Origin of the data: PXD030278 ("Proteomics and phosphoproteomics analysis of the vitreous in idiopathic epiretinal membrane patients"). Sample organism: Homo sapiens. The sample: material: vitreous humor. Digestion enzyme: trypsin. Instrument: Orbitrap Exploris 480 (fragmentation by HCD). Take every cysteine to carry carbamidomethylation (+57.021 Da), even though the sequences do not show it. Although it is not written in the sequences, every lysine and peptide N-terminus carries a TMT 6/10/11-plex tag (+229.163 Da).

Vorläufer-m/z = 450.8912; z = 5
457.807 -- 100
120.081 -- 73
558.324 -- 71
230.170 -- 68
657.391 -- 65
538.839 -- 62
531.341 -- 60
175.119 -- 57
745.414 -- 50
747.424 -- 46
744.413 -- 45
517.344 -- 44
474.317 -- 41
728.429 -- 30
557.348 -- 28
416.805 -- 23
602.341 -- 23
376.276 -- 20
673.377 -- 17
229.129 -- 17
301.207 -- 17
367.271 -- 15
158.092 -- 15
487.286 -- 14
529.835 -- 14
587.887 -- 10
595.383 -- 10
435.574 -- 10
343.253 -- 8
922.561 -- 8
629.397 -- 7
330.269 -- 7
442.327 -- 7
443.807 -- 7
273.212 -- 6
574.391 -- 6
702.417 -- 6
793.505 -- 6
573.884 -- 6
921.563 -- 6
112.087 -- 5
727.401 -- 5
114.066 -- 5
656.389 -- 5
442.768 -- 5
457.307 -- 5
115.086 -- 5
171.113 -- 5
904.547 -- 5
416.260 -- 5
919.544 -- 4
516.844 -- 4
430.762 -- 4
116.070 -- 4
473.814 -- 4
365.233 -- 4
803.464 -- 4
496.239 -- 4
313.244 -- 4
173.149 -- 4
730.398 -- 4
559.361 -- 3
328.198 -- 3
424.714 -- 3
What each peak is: 120.081 = imm F; 230.170 = intact tag; 343.253 = b1; 367.271 = y2 2+; 376.276 = y1; 416.805 = y3 2+; 442.327 = b2; 457.807 = b4 2+; 474.317 = y4 2+; 529.835 = y5-H2O 2+; 531.341 = b5 2+; 538.839 = y5 2+; 557.348 = b3; 587.887 = b6 2+; 595.383 = y6 2+
Leading candidate: LVDKFLEDVKK
How sure: 0.99
Calculated monoisotopic mass: 2249.4170 Da
Species: Homo sapiens
Stretches of unproven order: none